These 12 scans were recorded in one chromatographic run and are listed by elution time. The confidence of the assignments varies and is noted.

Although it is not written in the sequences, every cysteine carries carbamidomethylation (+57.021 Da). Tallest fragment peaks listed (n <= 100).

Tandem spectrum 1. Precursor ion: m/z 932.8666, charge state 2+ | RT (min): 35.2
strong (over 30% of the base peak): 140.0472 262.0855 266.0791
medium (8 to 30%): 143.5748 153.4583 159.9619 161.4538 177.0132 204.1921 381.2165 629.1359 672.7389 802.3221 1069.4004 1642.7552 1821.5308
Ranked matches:
1) CTSNSQCCDQKDYAK (60%)
Assigned peaks: b2 262.0855, y3 381.2165, y13^2 802.3221

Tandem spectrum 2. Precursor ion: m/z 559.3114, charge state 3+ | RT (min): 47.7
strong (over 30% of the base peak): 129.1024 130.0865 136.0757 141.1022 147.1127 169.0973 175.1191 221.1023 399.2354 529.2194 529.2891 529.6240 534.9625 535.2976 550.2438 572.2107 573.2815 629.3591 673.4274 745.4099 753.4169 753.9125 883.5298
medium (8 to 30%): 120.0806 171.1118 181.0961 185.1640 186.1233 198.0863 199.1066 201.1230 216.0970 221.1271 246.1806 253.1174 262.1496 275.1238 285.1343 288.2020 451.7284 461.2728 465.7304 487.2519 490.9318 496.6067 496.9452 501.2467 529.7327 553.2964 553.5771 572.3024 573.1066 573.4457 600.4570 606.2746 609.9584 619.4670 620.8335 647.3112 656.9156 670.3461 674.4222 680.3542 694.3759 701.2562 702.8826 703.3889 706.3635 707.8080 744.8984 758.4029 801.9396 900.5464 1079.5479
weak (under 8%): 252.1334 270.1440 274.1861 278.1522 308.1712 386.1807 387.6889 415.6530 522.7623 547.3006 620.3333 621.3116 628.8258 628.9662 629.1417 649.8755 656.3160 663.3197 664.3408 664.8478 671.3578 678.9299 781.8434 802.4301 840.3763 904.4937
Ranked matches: unidentified

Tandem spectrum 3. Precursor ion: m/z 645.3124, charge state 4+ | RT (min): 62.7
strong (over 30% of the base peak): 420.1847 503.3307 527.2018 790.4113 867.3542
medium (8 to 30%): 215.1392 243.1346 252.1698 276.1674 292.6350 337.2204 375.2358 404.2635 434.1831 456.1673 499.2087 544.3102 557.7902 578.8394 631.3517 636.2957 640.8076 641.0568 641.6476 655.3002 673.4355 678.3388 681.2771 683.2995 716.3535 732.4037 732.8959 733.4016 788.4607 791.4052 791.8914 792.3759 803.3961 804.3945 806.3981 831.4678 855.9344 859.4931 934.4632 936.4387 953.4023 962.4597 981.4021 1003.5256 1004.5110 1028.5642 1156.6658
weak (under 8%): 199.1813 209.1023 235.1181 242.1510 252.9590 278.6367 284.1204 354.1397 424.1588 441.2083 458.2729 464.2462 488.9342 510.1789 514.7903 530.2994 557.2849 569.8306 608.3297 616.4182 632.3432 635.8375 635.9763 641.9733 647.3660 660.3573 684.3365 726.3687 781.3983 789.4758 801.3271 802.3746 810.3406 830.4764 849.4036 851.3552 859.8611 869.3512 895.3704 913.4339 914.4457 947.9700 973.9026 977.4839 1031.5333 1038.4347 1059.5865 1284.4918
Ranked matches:
1) CGTHAPGWMDGNHPTVADGIVTRK with an M+1 precursor (90%)
Molecular formula: C109H169N35O34S2; Share of listed intensity explained: 51%
Assigned peaks: internal HA 209.1023, internal HP 235.1181, y4^2 252.1698, y6^2 337.2204, y3 404.2635, internal DGNH 424.1588, b8^2 434.1831, b4 456.1673, y14^3 488.9342, a5 499.2087, y4 503.3307, b5 527.2018, y11-H2O^2 569.8306, y11^2 578.8394, y5 616.4182, p-NH3^4 640.8076, p-NH3^4 isotope 641.0568, y12^2 647.3660, y6 673.4355, b7 681.2771, y19^3 684.3365, y14^2 732.8959, y14^2 isotope 733.4016, y15-H2O^2 781.3983, y7 788.4607, y15^2 790.4113, b15-H2O^2 801.3271, y23^3 806.3981, b16-NH3^2 851.3552, y16^2 855.9344, y8 859.4931, b16^2 859.8611, b8 867.3542, b17^2 895.3704, y18^2 977.4839, b19^2 981.4021, y11 1156.6658, b12 1284.4918

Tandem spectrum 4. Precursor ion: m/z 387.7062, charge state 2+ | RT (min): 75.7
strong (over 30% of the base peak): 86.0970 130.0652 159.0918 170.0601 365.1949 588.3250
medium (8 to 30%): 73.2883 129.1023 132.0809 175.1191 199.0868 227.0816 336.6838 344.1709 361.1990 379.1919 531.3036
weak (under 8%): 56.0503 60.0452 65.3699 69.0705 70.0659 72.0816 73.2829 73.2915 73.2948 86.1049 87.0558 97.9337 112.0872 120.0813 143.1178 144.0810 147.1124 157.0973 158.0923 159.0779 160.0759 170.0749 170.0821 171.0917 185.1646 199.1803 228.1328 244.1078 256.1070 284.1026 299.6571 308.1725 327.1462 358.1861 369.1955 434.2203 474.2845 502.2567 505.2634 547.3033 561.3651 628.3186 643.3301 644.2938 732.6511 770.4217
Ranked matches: no confident match

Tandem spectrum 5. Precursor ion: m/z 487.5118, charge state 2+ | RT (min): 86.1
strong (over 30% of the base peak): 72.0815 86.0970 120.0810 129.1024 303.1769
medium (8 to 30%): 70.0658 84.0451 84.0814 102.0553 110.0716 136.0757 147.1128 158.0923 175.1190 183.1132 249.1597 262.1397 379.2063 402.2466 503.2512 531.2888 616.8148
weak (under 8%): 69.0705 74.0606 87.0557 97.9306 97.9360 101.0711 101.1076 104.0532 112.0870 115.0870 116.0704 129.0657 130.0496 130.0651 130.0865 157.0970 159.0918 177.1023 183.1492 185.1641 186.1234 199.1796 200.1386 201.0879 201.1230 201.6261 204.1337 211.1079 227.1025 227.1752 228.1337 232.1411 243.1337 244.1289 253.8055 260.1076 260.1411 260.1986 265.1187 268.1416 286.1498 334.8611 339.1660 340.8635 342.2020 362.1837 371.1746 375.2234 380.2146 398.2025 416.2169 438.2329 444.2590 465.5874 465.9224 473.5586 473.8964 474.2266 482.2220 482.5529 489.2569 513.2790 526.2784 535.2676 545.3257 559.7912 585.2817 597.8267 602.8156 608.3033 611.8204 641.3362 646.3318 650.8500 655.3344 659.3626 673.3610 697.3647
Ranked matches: unknown

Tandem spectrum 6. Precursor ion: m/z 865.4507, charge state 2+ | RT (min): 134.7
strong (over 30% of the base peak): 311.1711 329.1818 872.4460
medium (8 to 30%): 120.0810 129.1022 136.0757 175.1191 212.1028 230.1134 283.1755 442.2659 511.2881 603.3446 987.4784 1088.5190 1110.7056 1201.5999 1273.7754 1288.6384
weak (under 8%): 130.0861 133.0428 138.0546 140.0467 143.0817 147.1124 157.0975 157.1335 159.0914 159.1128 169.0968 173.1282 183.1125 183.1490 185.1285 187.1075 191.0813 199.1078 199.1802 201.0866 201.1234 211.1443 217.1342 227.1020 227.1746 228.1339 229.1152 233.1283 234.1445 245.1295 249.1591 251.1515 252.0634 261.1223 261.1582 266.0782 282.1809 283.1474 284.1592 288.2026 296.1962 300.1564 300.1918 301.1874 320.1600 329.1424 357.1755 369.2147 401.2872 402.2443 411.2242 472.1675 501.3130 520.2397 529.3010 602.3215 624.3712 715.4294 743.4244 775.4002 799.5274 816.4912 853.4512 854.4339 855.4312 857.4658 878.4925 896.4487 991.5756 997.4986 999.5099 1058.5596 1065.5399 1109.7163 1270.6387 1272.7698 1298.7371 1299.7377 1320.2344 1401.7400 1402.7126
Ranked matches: unidentified

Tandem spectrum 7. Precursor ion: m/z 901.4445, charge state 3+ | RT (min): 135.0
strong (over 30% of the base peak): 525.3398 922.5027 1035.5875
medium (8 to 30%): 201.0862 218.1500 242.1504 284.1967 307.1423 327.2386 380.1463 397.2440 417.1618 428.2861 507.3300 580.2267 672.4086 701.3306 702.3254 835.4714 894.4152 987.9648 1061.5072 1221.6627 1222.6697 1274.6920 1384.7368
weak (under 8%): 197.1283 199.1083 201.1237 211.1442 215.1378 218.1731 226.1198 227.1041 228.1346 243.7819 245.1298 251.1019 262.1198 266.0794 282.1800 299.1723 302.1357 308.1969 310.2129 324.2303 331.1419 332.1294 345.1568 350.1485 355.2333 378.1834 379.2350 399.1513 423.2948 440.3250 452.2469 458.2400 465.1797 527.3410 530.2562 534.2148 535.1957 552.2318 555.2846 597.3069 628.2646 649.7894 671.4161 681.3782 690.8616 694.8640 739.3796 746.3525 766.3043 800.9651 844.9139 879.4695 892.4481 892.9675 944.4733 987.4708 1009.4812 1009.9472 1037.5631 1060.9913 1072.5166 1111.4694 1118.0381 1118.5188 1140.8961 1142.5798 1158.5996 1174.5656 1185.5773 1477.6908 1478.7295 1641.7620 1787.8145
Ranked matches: unknown

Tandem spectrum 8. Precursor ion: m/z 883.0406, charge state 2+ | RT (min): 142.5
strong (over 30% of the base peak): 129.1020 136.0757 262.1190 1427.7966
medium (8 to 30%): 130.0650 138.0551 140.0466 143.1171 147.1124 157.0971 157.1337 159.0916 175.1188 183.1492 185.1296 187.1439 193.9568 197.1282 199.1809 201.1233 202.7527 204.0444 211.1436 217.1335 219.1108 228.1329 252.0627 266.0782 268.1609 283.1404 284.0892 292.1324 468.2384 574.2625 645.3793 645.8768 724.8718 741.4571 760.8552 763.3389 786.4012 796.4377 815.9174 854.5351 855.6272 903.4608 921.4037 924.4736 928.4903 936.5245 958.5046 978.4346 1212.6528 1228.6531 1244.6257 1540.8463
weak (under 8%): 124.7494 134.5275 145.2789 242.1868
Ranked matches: no peptide assigned

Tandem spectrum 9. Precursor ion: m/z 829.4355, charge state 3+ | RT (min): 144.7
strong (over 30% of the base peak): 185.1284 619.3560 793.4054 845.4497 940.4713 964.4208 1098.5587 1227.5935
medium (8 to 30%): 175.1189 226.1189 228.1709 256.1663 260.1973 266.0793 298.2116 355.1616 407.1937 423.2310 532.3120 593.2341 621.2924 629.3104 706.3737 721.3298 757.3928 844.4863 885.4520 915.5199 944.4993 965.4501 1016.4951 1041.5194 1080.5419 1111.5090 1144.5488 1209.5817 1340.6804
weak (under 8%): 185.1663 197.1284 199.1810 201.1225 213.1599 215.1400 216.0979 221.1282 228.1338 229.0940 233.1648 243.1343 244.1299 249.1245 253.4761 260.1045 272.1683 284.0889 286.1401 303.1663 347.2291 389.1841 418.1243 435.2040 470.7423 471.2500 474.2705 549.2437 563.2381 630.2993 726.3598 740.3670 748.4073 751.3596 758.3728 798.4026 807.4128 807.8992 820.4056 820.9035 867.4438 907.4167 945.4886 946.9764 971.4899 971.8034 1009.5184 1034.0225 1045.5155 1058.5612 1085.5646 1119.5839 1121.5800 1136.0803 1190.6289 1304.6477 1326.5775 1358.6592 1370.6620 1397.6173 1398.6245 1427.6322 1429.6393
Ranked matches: not identified

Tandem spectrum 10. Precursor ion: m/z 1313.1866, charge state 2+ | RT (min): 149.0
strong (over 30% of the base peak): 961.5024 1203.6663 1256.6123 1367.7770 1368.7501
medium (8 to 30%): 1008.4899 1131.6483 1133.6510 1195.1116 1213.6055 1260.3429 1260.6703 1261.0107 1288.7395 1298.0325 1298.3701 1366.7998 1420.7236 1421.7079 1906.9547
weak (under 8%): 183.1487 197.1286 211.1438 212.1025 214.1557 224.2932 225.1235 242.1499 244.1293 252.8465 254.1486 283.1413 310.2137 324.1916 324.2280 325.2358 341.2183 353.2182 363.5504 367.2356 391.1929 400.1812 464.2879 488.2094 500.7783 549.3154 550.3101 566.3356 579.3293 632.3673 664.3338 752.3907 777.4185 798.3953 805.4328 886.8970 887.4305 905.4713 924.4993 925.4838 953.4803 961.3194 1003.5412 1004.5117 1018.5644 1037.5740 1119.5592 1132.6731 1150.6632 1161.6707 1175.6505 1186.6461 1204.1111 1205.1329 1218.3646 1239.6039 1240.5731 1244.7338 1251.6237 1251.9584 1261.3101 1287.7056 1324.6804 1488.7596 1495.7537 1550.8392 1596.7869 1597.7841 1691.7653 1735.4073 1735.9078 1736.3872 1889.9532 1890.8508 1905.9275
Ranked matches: unassigned

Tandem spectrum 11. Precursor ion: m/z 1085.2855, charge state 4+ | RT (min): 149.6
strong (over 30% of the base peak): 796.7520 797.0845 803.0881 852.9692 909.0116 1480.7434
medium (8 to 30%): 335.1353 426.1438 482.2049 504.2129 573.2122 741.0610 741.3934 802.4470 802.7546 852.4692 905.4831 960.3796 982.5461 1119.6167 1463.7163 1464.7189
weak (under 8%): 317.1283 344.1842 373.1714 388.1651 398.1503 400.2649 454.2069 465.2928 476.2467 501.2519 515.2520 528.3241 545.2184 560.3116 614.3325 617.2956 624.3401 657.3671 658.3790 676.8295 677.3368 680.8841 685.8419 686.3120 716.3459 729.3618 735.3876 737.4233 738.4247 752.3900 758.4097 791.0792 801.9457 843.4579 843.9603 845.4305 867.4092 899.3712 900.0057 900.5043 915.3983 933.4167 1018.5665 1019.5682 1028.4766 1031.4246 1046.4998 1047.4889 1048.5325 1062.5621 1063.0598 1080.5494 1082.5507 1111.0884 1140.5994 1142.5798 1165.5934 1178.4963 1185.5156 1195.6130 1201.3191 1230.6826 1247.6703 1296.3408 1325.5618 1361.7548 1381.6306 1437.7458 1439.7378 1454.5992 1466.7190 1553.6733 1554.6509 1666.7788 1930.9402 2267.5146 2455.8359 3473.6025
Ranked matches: no confident match

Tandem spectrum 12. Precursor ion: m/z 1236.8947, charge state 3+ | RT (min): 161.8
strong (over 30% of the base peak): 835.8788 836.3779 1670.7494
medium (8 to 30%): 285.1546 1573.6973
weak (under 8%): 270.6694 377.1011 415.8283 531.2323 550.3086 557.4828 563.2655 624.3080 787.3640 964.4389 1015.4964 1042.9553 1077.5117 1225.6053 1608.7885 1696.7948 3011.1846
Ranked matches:
1) GVQMFDPDGSIMVFWQSLPPCEATEVYSQFSR (60%)
Assigned peaks: b3 285.1546, b5 563.2655, y5 624.3080, y6 787.3640, y14^2 835.8788, y14^2 isotope 836.3779, y8 1015.4964, y13 1573.6973, y14 1670.7494

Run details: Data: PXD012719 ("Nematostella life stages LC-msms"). In terms of species, the sample is from Nematostella vectensis. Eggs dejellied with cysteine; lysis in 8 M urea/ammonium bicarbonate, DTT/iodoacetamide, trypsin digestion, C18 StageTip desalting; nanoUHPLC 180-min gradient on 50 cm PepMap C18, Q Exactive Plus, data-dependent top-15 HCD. Enzyme: trypsin. Fragmentation used: HCD.